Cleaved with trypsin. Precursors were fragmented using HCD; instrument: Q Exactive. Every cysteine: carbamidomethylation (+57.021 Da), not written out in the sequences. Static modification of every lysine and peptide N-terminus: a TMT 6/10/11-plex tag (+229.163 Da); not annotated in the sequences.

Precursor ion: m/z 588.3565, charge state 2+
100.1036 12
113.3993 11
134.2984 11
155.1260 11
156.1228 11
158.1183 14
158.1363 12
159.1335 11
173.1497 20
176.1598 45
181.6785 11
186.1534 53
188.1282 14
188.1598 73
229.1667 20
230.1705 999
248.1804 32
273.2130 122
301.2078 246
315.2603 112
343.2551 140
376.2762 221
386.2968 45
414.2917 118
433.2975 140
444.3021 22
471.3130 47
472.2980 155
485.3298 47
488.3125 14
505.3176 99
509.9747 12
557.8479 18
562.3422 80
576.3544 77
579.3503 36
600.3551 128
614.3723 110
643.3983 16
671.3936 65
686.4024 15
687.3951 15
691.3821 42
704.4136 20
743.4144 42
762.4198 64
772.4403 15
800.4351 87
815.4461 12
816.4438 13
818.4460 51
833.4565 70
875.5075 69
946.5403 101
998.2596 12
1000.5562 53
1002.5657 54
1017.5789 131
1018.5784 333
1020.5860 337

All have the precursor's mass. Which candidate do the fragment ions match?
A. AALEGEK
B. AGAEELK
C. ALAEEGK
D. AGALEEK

The answer is C, ALAEEGK. In terms of matched b and y ions, the counts are 10 for A, 4 for B, 12 for C and 6 for D.

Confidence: 0.99
Labelled peaks: 230.1705: tag ion; 273.2130: a1; 301.2078: b1; 376.2762: y1; 386.2968: a2; 414.2917: b2; 433.2975: y2; 485.3298: b3; 562.3422: y3; 579.3503: p-H2O++; 614.3723: b4; 691.3821: y4; 743.4144: b5; 762.4198: y5; 772.4403: a6; 800.4351: b6; 875.5075: y6